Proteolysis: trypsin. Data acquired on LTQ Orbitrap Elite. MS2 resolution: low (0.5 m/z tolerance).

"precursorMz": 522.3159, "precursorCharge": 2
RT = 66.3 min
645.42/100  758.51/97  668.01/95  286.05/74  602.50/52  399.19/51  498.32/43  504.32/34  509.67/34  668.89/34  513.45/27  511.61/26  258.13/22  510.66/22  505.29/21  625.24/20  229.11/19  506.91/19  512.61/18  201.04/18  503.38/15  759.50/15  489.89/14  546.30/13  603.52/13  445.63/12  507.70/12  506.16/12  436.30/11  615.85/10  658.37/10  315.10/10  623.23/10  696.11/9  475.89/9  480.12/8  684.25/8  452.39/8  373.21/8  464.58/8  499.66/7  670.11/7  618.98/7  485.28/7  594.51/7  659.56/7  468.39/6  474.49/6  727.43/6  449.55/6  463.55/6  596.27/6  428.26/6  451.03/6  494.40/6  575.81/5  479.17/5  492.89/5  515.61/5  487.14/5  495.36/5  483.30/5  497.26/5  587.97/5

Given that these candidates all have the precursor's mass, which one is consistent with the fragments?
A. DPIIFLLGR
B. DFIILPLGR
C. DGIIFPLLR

C, sequence DGIIFPLLR.

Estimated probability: 99%
Annotation:
498.32 y4
645.42 y5
758.51 y6
436.30 y7++
286.05 b3
399.19 b4
546.30 b5
625.24 b6-H2O
258.13 a3
513.45 precursor-H2O++
759.50 y6 M+1